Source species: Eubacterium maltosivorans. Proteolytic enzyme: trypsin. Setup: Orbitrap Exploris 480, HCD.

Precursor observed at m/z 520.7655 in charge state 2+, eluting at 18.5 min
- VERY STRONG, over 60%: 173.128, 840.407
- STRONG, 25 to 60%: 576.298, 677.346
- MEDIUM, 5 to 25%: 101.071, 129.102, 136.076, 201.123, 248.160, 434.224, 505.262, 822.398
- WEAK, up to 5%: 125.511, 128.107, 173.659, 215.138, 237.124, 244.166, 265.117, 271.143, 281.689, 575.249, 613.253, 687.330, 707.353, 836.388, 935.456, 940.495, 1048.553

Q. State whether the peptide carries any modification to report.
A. No.

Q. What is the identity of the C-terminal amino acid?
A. Lysine, K.

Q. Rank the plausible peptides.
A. TVYTAAGETK (confidence 0.99)

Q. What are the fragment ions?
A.
129.102	y1-H2O+
136.076	imm(Y)
173.128	a2+
201.123	b2+
237.124	int(YT-CO)
248.160	y2+
265.117	int(YT)
434.224	y4+
505.262	y5+
576.298	y6+
677.346	y7+
822.398	y8-H2O+
840.407	y8+

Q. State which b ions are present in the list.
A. b2.

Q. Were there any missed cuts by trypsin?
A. None.

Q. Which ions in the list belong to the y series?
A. y2, y4, y5, y6, y7 and y8.

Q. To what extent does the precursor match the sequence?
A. From the calculated m/z, 520.7666, an error of -2.1 ppm follows.